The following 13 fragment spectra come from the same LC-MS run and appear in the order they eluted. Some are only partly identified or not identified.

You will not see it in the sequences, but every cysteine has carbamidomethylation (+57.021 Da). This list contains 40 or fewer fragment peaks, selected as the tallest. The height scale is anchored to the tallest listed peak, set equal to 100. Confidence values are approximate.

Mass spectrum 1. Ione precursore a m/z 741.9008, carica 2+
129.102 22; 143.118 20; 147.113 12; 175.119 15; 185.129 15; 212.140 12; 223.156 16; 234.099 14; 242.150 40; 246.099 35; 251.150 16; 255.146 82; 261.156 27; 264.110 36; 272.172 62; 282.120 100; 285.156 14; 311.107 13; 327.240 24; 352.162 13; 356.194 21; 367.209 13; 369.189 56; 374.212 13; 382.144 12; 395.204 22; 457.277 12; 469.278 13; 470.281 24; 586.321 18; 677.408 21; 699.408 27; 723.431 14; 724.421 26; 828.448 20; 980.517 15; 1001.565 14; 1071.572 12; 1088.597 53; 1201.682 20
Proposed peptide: KNAINPNVENKNK (good, 90%)
Modifications: none
Precursor neutral mass: 1481.787 Da
Fragment annotation: {"129.10": "y(1)-H2O", "147.11": "y(1)", "261.16": "y(2)", "980.52": "b(9)"}

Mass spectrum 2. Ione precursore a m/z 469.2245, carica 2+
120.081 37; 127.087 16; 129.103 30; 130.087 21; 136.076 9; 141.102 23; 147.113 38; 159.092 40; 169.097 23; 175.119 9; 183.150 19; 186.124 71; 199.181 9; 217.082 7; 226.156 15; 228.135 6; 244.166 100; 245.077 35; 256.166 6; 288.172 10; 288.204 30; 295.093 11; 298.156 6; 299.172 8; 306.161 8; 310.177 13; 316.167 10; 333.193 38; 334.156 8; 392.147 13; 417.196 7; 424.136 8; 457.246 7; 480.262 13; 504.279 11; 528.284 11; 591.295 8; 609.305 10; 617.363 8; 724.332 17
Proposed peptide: NVDEFWK (firm, 99%)
Modifications: none
Precursor neutral mass: 936.434 Da
Fragment annotation: {"120.08": "imm(F)", "129.10": "y(1)-H2O", "130.09": "y(1)-NH3", "147.11": "y(1)", "159.09": "imm(W)", "186.12": "a(2)", "316.17": "y(2)-NH3", "333.19": "y(2)", "392.15": "int. DEF", "480.26": "y(3)", "591.30": "y(4)-H2O", "609.31": "y(4)", "724.33": "y(5)"}

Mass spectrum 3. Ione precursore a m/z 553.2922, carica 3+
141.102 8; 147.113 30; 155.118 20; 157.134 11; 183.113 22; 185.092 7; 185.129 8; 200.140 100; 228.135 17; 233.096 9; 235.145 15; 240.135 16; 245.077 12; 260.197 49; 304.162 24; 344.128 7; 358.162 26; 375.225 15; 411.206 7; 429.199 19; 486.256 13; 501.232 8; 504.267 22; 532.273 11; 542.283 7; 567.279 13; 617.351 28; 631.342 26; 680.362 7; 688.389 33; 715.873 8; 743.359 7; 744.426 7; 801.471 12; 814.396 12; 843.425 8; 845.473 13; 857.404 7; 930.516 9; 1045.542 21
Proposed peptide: NLGAEKDELAIEDLK (firm, 99%)
Modifications: none
Precursor neutral mass: 1656.855 Da
Fragment annotation: {"147.11": "y(1)", "157.13": "int. LA-CO", "185.13": "int. LA", "200.14": "a(2)", "228.14": "b(2)", "245.08": "int. DE", "260.20": "y(2)", "358.16": "int. DEL", "375.23": "y(3)", "429.20": "int. DELA", "486.26": "y(4)-H2O", "504.27": "y(4)", "617.35": "y(5)", "688.39": "y(6)", "715.87": "y(13)++", "801.47": "y(7)", "857.40": "b(8)", "930.52": "y(8)", "1045.54": "y(9)"}

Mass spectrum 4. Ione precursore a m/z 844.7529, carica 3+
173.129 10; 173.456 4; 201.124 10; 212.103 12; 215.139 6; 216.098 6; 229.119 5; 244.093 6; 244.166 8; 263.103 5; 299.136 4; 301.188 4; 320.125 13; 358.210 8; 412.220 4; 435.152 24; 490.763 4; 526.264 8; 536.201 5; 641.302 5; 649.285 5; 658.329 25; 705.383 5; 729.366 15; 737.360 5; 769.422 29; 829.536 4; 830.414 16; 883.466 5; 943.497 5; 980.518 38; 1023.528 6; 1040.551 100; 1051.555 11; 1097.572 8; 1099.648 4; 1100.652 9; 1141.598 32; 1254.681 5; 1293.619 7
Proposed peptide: SLNEGATLMSVNTYAPNPSNINPK (good, 90%)
Modifications: none
Precursor neutral mass: 2531.237 Da
Fragment annotation: {"173.13": "a(2)", "201.12": "b(2)", "244.17": "y(2)", "299.14": "int. NPS", "358.21": "y(3)", "412.22": "int. PSNI", "490.76": "y(9)++", "526.26": "int. PSNIN", "769.42": "y(7)", "883.47": "y(8)", "980.52": "y(9)", "1051.56": "y(10)"}

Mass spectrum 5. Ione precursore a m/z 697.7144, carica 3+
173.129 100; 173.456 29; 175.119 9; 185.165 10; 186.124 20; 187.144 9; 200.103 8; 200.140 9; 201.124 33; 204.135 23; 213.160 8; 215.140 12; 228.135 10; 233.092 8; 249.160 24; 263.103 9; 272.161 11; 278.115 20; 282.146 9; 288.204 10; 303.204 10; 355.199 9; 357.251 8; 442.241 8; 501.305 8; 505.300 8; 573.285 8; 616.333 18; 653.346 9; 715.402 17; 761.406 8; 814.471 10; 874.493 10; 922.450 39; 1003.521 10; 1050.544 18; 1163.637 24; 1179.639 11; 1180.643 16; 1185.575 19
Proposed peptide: SIATLGFTHFQAAQLTTVGK (good, 90%)
Modifications: none
Precursor neutral mass: 2090.121 Da
Fragment annotation: {"173.13": "a(2)", "186.12": "y(2)-H2O", "201.12": "b(2)", "204.14": "y(2)", "272.16": "b(3)", "303.20": "y(3)", "355.20": "b(4)-H2O", "505.30": "y(5)", "1163.64": "y(11)"}

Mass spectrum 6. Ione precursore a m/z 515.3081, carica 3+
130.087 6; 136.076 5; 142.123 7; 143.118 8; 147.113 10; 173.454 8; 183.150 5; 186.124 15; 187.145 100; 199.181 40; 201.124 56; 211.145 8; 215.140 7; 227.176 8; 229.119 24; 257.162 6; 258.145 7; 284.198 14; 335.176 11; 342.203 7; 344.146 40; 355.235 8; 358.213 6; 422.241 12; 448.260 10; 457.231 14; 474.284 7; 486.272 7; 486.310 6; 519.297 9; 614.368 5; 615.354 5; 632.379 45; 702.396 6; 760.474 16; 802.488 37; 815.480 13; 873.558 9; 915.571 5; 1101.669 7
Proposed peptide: TIDIDLIKPIFQK (firm, 99%)
Modifications: none
Precursor neutral mass: 1542.902 Da
Fragment annotation: {"130.09": "y(1)-NH3", "147.11": "y(1)", "187.15": "a(2)", "215.14": "b(2)", "257.16": "y(2)-H2O", "258.15": "y(2)-NH3", "342.20": "int. IDI", "344.15": "int. DID", "358.21": "int. PIF", "422.24": "y(3)", "448.26": "b(8)-NH3++", "457.23": "int. IDID", "486.27": "int. PIFQ", "486.31": "int. KPIF", "615.35": "y(5)-NH3", "632.38": "y(5)", "760.47": "y(6)", "873.56": "y(7)", "1101.67": "y(9)"}
Probable second peptide in the scan: IIGILALGMK, charge 2, m/z 514.83; its peaks: b(2) 227.18, b(3) 284.20, y(3) 335.18, y(5) 519.30, y(8) 802.49, y(9) 915.57

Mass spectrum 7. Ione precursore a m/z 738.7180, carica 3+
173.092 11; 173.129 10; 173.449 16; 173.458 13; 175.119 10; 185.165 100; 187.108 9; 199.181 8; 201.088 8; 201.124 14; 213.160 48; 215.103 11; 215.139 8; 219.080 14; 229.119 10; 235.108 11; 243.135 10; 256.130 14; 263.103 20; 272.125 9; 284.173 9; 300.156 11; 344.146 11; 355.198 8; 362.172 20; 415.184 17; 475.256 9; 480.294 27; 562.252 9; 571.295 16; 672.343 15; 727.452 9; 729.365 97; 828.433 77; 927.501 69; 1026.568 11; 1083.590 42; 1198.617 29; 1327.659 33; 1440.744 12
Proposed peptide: LVFDVEALEDGVVVGTGTHTR (firm, 99%)
Modifications: none
Precursor neutral mass: 2213.132 Da
Fragment annotation: {"173.09": "int. EA-CO", "175.12": "y(1)", "185.17": "a(2)", "187.11": "int. DV-CO", "201.09": "int. EA", "201.12": "int. VE-CO", "213.16": "b(2)", "215.10": "int. DV", "215.14": "int. LE-CO", "229.12": "int. VE", "235.11": "int. FD-CO", "243.14": "int. LE", "263.10": "int. FD", "272.13": "int. DGV", "300.16": "int. VEA", "344.15": "int. DVE", "362.17": "int. VFD", "415.18": "int. DVEA", "475.26": "b(4)", "571.30": "y(5)", "672.34": "y(6)", "729.37": "y(7)", "828.43": "y(8)", "927.50": "y(9)", "1026.57": "y(10)", "1083.59": "y(11)", "1198.62": "y(12)", "1327.66": "y(13)", "1440.74": "y(14)"}

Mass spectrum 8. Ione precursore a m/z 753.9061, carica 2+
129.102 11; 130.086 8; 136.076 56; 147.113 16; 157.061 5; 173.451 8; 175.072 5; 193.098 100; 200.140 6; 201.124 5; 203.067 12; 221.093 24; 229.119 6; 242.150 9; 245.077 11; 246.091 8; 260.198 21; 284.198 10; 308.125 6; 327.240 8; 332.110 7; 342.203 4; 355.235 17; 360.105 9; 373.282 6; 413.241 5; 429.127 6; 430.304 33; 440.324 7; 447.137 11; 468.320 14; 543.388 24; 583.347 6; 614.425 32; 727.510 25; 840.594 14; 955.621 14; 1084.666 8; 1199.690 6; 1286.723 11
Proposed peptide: GYSDEDLLALGLIK (firm, 99%)
Modifications: none
Precursor neutral mass: 1505.798 Da
Fragment annotation: {"129.10": "y(1)-H2O", "130.09": "y(1)-NH3", "136.08": "imm(Y)", "147.11": "y(1)", "175.07": "int. SD-CO", "193.10": "a(2)", "201.12": "int. DL-CO", "203.07": "int. SD", "221.09": "b(2)", "229.12": "int. DL", "242.15": "int. ALG", "245.08": "int. DE", "260.20": "y(2)", "284.20": "int. LGL", "308.13": "b(3)", "332.11": "int. SDE", "342.20": "int. DLL", "355.24": "int. LALG", "360.11": "int. DED", "373.28": "y(3)", "413.24": "int. DLLA", "430.30": "y(4)", "447.14": "int. SDED", "543.39": "y(5)", "614.43": "y(6)", "727.51": "y(7)", "840.59": "y(8)", "955.62": "y(9)", "1084.67": "y(10)", "1199.69": "y(11)", "1286.72": "y(12)"}

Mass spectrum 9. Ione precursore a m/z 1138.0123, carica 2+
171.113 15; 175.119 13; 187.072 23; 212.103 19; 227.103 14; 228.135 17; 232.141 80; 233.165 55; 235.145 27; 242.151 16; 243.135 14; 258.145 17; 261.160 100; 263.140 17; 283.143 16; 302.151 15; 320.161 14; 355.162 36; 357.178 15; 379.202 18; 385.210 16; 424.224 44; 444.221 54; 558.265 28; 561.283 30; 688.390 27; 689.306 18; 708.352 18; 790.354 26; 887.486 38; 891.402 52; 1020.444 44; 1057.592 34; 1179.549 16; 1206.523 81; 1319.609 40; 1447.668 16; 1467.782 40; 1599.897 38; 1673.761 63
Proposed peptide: GLGEMNPEQLWETTMNPDGR (firm, 99%)
Modifications: none
Precursor neutral mass: 2274.010 Da
Fragment annotation: {"171.11": "b(2)", "175.12": "y(1)", "187.07": "int. GE", "212.10": "int. NP", "227.10": "int. PE", "228.14": "b(3)", "232.14": "y(2)", "242.15": "int. QL", "355.16": "int. PEQ", "357.18": "b(4)", "444.22": "y(4)", "558.27": "y(5)", "689.31": "y(6)", "790.35": "y(7)", "891.40": "y(8)", "1020.44": "y(9)", "1206.52": "y(10)", "1319.61": "y(11)", "1447.67": "y(12)", "1673.76": "y(14)"}
Probable second peptide in the scan: LFYVGIDPNAQGIAQGELIEK, charge 2, m/z 1138.10; its peaks: b(2) 261.16, b(3) 424.22, y(6) 688.39, y(8) 887.49, y(10) 1057.59, y(14) 1467.78

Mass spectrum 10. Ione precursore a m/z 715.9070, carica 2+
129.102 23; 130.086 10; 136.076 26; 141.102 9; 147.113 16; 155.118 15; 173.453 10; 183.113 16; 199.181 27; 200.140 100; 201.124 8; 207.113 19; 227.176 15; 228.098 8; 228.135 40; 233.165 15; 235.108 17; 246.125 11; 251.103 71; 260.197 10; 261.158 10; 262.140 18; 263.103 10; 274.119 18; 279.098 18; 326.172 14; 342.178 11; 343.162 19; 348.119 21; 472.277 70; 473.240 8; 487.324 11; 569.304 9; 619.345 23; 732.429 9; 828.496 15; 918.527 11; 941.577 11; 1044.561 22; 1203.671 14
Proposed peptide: NIDFLNNLNILK (firm, 99%)
Modifications: none
Precursor neutral mass: 1429.799 Da
Fragment annotation: {"129.10": "y(1)-H2O", "130.09": "y(1)-NH3", "147.11": "y(1)", "200.14": "a(2)", "228.14": "b(2)", "260.20": "y(2)", "342.18": "int. LNN", "343.16": "b(3)", "487.32": "y(4)", "828.50": "y(7)", "941.58": "y(8)", "1203.67": "y(10)"}

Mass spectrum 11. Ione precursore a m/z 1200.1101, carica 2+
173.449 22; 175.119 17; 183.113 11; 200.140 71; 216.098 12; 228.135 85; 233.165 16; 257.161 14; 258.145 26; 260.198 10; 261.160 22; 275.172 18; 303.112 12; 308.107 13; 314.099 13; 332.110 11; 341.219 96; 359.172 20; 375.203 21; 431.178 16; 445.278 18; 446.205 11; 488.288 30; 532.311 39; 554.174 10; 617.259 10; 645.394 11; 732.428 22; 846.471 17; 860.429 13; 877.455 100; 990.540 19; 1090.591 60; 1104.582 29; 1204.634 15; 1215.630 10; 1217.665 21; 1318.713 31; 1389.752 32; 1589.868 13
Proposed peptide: NLIFLNTSEYNPFNSISGIQK (good, 90%)
Modifications: none
Precursor neutral mass: 2398.206 Da
Fragment annotation: {"200.14": "a(2)", "216.10": "int. NT", "228.14": "b(2)", "233.17": "int. IF-CO", "257.16": "y(2)-H2O", "258.15": "y(2)-NH3", "261.16": "int. IF", "275.17": "y(2)", "341.22": "b(3)", "359.17": "int. NPF", "375.20": "int. FLN", "445.28": "y(4)", "446.21": "int. PFNS", "488.29": "b(4)", "532.31": "y(5)", "645.39": "y(6)", "732.43": "y(7)", "846.47": "y(8)", "1090.59": "y(10)", "1204.63": "y(11)"}
Probable second peptide in the scan: LAACFMDSLATLNLPGQGYSIR, charge 2, m/z 1199.60; its peaks: y(1) 175.12, y(8) 877.46, y(9) 990.54, y(10) 1104.58, y(11) 1217.67, y(12) 1318.71, y(13) 1389.75, y(15) 1589.87

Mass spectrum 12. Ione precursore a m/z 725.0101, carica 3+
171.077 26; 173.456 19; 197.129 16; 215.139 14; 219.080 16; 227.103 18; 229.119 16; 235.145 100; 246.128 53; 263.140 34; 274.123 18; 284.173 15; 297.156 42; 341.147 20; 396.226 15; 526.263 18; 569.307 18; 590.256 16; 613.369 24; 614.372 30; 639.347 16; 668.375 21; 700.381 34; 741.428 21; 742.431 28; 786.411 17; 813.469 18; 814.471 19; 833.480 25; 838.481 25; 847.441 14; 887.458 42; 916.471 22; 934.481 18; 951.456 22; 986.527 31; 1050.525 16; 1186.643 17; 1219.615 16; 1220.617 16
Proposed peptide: YVIGMDDESLVTFLHM[Oxidation]MR (tentative, 45%) / YVIGMDDESLVTFLHMM[Oxidation]R (tentative, 45%)
The fragments leave the site open.
Precursor neutral mass: 2172.008 Da
Fragment annotation for the first candidate: {"227.10": "y(3)++", "235.15": "a(2)", "263.14": "b(2)", "590.26": "y(4)", "786.41": "y(6)-CH4SO", "887.46": "y(7)-CH4SO", "951.46": "y(7)", "986.53": "y(8)-CH4SO", "1050.53": "y(8)", "1186.64": "y(10)-CH4SO"}

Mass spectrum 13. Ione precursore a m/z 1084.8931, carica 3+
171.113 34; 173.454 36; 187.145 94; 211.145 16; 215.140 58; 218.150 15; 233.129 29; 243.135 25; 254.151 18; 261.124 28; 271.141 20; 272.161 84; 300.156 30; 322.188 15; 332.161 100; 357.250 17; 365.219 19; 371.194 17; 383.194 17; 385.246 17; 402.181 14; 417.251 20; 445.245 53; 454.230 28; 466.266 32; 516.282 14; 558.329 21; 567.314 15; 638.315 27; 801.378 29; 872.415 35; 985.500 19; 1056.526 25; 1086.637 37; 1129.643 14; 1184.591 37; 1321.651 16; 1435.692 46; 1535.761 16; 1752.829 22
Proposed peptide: TIGLEAPYALLSSAISMVGGHGAALAYGDTFAK (good, 90%)
Modifications: none
Precursor neutral mass: 3251.657 Da
Fragment annotation: {"171.11": "int. IG", "187.15": "a(2)", "215.14": "b(2)", "218.15": "y(2)", "233.13": "int. PY-CO", "243.14": "int. LE", "254.15": "b(3)-H2O", "261.12": "int. PY", "272.16": "b(3)", "300.16": "int. GLE", "332.16": "int. APY", "357.25": "a(4)", "365.22": "y(3)", "371.19": "int. GLEA", "385.25": "b(4)", "445.25": "int. PYAL", "466.27": "y(4)", "558.33": "int. PYALL", "567.31": "b(6)-H2O", "638.32": "y(6)", "801.38": "y(7)", "872.42": "y(8)", "985.50": "y(9)", "1056.53": "y(10)", "1184.59": "y(12)", "1321.65": "y(13)", "1435.69": "y(15)", "1752.83": "y(18)"}

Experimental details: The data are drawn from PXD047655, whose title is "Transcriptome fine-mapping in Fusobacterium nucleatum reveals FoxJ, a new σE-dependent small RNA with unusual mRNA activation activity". The origin of the sample is Fusobacterium nucleatum subsp. nucleatum ATCC 23726. Sample details: strain: ATCC 23726; material: cells; genome: NZ_CP028109.1. The proteins were cleaved with trypsin. Instrument: Orbitrap Fusion; fragmentation: HCD.